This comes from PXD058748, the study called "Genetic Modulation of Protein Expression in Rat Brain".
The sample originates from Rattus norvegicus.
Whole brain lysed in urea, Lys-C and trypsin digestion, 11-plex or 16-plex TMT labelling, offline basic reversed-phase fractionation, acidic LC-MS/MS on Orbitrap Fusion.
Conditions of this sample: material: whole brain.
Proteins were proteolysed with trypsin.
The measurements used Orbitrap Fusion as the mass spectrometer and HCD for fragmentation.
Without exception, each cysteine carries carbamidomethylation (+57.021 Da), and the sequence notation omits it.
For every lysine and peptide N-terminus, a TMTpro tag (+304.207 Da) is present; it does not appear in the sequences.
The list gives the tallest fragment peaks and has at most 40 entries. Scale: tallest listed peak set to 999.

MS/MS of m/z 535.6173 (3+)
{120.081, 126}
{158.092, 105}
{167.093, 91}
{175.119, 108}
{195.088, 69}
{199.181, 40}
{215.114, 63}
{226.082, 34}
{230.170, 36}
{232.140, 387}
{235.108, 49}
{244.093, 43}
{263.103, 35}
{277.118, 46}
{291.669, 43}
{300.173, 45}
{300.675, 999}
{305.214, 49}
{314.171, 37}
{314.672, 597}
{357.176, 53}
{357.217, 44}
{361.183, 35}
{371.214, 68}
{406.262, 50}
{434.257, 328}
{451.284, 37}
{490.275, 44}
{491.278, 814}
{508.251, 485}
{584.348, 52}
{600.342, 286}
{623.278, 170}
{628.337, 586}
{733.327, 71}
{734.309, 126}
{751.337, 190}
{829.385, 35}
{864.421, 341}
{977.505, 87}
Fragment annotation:
mz,ion
175.119,y1 +R
232.140,y2 +G
361.183,y3 +E
508.251,y4 +F
623.278,y5 +D
751.337,y6 +Q
864.421,y7 +L
977.505,y8 +I
434.257,b1 +E
491.278,b2 +G
628.337,b3 +H
314.672,b3^2+
371.214,b4^2+ +I
158.092,y1-NH3
215.114,y2-NH3
733.327,y6-H2O
734.309,y6-NH3
406.262,a1
600.342,a3
167.093,internal-GH-CO
195.088,internal-GH
235.108,internal-DF-CO
244.093,internal-QD
263.103,internal-DF
277.118,internal-FE
357.176,internal-LQD
120.081,imm. F
305.214,intact tag
Interpretation: EGHILQDFEGR (near certain)
Molecular formula: C64[13C]7H110N18[15N]2O22
Matched intensity: 79%
Bond coverage: 10 of 10
Protein match: Transforming growth factor, beta receptor associated protein 1 (Tgfbrap1, A0A0G2JV19)
Observed mass: 1603.830 Da
Order taken from the database: none